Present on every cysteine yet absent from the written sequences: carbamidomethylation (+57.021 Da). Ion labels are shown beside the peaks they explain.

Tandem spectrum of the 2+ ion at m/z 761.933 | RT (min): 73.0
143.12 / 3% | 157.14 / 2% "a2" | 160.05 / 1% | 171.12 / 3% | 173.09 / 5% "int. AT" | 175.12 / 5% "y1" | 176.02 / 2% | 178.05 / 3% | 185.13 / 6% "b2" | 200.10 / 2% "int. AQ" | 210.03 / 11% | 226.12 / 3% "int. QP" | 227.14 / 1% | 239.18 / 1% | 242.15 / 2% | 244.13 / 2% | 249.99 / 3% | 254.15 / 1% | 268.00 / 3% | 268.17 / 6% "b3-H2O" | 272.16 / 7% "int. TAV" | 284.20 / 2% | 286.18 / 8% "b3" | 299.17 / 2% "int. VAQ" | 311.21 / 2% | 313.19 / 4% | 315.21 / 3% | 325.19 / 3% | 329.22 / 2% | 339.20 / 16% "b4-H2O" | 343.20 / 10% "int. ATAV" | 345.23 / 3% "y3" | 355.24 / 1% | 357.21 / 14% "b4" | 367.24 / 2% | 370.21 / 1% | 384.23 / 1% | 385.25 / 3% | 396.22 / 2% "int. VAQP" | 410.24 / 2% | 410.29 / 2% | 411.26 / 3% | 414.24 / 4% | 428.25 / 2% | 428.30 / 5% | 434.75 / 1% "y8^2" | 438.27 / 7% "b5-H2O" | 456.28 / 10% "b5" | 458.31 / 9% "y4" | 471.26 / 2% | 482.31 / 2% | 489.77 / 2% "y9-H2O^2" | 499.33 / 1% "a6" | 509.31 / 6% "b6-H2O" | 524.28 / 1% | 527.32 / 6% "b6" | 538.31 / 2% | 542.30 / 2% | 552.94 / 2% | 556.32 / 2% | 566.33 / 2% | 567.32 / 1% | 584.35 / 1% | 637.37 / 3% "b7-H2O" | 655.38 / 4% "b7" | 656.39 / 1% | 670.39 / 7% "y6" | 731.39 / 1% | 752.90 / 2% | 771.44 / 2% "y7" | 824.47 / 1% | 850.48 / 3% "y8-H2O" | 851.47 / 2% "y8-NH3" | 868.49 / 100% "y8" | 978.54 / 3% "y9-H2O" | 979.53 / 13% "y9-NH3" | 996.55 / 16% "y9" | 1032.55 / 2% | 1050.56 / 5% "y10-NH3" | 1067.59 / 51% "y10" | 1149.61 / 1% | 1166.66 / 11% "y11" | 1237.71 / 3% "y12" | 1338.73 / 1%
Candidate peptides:
1. LATAVAQPTPDIAVR [99%]
Modifications: none; Formula: C67H115N19O21; Theoretical neutral mass: 1521.8515 Da; Cleavages seen: 11 of 14; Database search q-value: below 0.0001; Stretches of unproven order: L1-A2, P10-D11, A13-V14

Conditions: The enzyme used for digestion was trypsin. The spectra were recorded on Q Exactive.